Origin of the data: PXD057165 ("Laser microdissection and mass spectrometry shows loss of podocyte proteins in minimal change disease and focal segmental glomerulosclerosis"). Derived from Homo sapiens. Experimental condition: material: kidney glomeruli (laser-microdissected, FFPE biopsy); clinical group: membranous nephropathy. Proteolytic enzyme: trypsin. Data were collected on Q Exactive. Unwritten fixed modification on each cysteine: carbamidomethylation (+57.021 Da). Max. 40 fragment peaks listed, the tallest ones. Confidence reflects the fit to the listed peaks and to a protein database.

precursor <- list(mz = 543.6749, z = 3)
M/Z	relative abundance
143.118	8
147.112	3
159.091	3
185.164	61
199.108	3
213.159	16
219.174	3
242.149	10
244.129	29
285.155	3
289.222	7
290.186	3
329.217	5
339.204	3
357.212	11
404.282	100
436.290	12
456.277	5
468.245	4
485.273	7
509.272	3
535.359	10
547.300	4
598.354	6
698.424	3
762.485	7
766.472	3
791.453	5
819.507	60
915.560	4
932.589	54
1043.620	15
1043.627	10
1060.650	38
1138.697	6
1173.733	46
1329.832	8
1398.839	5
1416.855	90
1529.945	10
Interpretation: VISGVLQLGNIVFK[+14.0157]K, 80%; or VISGVLQLGNIVFKK[+14.0157], 10%
Too few site-determining ions to place the modification firmly.
Neutral mass: 1628.003 Da
Peak labels (first sequence): 147.112: y1, 289.222: y2, 436.290: y3, 535.359: y4, 762.485: y6, 819.507: y7, 932.589: y8, 1060.650: y9, 1173.733: y10, 1329.832: y12, 1416.855: y13, 1529.945: y14, 213.159: b2, 357.212: b4, 456.277: b5, 915.560: y8-NH3, 1043.627: y9-NH3, 1398.839: y13-H2O, 339.204: b4-H2O, 185.164: a2, 329.217: a4, 242.149: int LQ, 244.129: int SGV, 285.155: int LGN, 290.186: int FK[+14.0157]